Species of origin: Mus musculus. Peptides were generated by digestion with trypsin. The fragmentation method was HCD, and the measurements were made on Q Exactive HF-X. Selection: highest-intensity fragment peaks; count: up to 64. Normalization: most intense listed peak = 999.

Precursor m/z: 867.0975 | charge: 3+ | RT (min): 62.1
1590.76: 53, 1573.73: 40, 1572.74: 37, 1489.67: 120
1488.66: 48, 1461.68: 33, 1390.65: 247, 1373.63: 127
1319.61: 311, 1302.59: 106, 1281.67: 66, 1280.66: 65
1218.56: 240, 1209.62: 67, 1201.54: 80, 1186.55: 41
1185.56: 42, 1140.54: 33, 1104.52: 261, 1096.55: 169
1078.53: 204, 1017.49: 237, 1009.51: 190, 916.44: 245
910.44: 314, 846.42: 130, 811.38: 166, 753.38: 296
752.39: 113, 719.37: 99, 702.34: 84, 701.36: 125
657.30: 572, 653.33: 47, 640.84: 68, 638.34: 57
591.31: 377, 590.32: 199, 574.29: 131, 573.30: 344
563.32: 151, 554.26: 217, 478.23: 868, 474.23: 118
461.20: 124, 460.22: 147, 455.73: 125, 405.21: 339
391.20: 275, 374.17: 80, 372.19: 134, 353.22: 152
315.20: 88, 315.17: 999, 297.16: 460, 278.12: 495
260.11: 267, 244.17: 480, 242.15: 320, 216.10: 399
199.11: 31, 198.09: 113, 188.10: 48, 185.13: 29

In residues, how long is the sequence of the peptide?
A total of 25 residues.

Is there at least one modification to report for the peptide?
Negative.

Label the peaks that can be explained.
244.17 y2 +PK
315.20 y3 +A
590.32 y6 +STS
753.38 y7 +Y
916.44 y8 +Y
1017.49 y9 +T
1104.52 y10 +S
1218.56 y11 +N
1319.61 y12 +T
1390.65 y13 +A
1590.76 y15 +SL
372.19 b3 +KQD
657.30 b6 +PGM
811.38 b8 +PG
910.44 b9 +V
455.73 b9 2+
1009.51 b10 +V
1096.55 b11 +S
1280.66 b13 +LA
640.84 b13 2+
1201.54 y11-NH3
1302.59 y12-NH3
1573.73 y15-NH3
1078.53 b11-H2O
185.13 int(LA)
188.10 int(TN-CO)
198.09 int(TN-H2O)
216.10 int(TN)
353.22 int(PGVV)
1281.67 b13 iso1

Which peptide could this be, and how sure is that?
KQDPGMPGVVSLATNSTYYSTSAPK - 99%